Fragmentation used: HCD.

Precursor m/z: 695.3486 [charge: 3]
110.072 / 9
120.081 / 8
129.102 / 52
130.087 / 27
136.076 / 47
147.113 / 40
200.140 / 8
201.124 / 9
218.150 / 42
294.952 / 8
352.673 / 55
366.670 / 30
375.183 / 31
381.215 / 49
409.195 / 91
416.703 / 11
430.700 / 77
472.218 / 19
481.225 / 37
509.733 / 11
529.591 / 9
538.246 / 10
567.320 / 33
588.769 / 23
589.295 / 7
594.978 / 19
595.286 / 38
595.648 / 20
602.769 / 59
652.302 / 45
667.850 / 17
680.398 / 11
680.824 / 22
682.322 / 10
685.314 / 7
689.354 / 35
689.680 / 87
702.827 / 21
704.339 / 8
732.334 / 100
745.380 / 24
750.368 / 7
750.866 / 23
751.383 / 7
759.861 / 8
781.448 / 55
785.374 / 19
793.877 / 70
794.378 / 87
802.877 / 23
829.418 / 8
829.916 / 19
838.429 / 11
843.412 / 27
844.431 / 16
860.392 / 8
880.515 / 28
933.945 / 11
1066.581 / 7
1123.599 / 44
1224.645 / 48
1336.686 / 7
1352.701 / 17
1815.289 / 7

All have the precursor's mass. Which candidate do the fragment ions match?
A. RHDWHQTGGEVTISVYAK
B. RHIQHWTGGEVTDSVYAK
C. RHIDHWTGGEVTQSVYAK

Candidate A: RHDWHQTGGEVTISVYAK.

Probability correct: 99%
Explained peaks: 732.334 = b5, 409.195 = b3, 794.378 = b14-NH3^2, 689.680 = precursor-NH3^3, 430.700 = b6^2, 793.877 = b14-H2O^2, 602.769 = b10^2, 781.448 = y7, 129.102 = y1-H2O, 381.215 = y3, 1224.645 = y12, 136.076 = imm Y, 652.302 = b11^2, 1123.599 = y11, 218.150 = y2, 147.113 = y1, 481.225 = b7^2, 689.354 = precursor-H2O^3, 567.320 = y5, 366.670 = b5^2, 880.515 = y8, 130.087 = y1-NH3, 843.412 = b15-H2O^2, 745.380 = y14^2, 802.877 = b14^2, 702.827 = b12^2, 472.218 = b7-H2O^2, 829.916 = y15-NH3^2, 1352.701 = y13, 667.850 = y13-H2O^2, 933.945 = b16^2, 680.398 = y6, 838.429 = y15^2, 509.733 = b8^2, 538.246 = b9^2, 110.072 = imm H, 201.124 = y2-NH3, 829.418 = y15-H2O^2, 860.392 = b6, 200.140 = y2-H2O, 704.339 = a5, 1066.581 = y10, 750.368 = b13-H2O^2